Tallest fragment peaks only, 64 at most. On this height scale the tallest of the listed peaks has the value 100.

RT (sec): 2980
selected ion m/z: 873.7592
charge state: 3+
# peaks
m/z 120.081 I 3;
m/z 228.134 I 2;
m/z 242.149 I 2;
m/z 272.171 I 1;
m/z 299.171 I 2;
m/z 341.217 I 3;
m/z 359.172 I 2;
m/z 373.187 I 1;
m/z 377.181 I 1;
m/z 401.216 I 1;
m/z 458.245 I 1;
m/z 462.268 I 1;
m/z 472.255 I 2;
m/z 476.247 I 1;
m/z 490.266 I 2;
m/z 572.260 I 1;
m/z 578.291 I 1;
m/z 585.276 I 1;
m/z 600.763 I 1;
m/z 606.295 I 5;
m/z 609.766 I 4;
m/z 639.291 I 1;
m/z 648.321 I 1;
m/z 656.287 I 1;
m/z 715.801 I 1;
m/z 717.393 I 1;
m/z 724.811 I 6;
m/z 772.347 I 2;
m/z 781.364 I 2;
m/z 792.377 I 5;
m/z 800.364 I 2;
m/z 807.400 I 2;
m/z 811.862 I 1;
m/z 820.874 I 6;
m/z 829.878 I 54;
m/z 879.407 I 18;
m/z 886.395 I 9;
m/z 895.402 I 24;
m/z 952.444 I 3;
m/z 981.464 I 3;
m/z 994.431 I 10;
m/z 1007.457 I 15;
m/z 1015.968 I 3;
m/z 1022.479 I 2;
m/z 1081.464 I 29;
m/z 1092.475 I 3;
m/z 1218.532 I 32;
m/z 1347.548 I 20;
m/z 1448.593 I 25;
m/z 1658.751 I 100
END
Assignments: {"y2": 272.171, "y5": 606.295, "y6": 792.377, "y7": 879.407, "y8": 994.431, "y9": 1081.464, "y10": 1218.532, "y10²⁺": 609.766, "y11": 1347.548, "y12²⁺": 724.811, "y13²⁺": 781.364, "y14": 1658.751, "y14²⁺": 829.878, "y15²⁺": 895.402, "y17²⁺": 1015.968, "b5": 490.266, "b7": 717.393, "y10-H2O²⁺": 600.763, "y12-H2O²⁺": 715.801, "y13-H2O²⁺": 772.347, "y14-H2O²⁺": 820.874, "y15-H2O²⁺": 886.395, "y17-NH3²⁺": 1007.457, "b4-H2O": 401.216, "b5-H2O": 472.255, "a5": 462.268, "int(VQ)": 228.134, "int(QL)": 242.149, "int(AVQ)": 299.171, "int(VQL)": 341.217, "int(QLM)": 373.187, "int(GFTA)": 377.181, "int(PLTEH)": 578.291, "F immonium": 120.081}
Proposed sequence: LGFTAVQLMPLTEHSDSWGYNPR (very strong, 99%)
Formula: C118H175N31O35S | Calculated monoisotopic mass: 2618.2588 Da | Precursor mass error: -1.1 ppm | Matched intensity: 88% | Cleavages seen: 15 of 22 | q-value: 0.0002 | Observed mass: 2618.256 Da | Residues whose order the peaks leave open: L1-A5, G19-N21, P22-R23

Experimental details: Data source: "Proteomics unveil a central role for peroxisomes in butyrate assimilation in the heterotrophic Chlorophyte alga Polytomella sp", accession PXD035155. Biological source: Polytomella sp. SAG 198.80. Sample details: strain: SAG 198.80; material: cells; medium: HBP medium with butyrate (1 gC/L); time: exponential growth phase. Cleavage enzyme: trypsin. The mass spectrometer was Q Exactive HF.